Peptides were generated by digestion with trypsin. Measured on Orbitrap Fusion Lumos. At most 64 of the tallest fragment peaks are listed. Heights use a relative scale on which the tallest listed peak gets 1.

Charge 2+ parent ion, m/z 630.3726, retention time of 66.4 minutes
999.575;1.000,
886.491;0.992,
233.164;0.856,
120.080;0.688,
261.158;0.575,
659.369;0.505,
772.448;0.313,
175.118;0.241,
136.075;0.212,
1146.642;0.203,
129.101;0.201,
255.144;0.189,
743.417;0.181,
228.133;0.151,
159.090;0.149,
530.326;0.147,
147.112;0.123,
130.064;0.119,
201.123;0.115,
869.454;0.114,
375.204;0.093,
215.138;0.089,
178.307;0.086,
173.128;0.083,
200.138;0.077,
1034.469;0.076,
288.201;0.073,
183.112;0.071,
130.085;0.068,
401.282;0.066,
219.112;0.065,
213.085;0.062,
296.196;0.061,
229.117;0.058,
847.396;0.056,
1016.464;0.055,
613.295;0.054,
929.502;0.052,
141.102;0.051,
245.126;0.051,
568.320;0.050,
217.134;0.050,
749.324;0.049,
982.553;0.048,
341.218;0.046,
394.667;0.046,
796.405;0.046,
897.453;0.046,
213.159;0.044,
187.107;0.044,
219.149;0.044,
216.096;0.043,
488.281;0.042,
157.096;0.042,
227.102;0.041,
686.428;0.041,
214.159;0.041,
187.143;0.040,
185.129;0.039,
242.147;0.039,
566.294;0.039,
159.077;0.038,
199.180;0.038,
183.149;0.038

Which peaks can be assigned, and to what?
175.118 (y1 +R), 288.201 (y2 +L), 401.282 (y3 +I), 530.326 (y4 +E), 659.369 (y5 +E), 772.448 (y6 +I), 886.491 (y7 +N), 999.575 (y8 +I), 1146.642 (y9 +F), 261.158 (b2 +IF), 488.281 (b4 +IN), 869.454 (y7-NH3), 982.553 (y8-NH3), 233.164 (a2), 200.138 (internal IN-CO), 228.133 (internal IN), 341.218 (internal INI), 120.080 (immonium F)

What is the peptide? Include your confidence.
IFINIEEILR
Posterior probability: 0.99

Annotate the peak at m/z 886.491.
The peak at m/z 886.491 comes from y7, that is, the last 7 residues (NIEEILR), charge 1+.

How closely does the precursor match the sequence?
Taking 630.3715 as the calculated m/z, the error equals +1.7 ppm.

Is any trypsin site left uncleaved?
Missed sites: 0.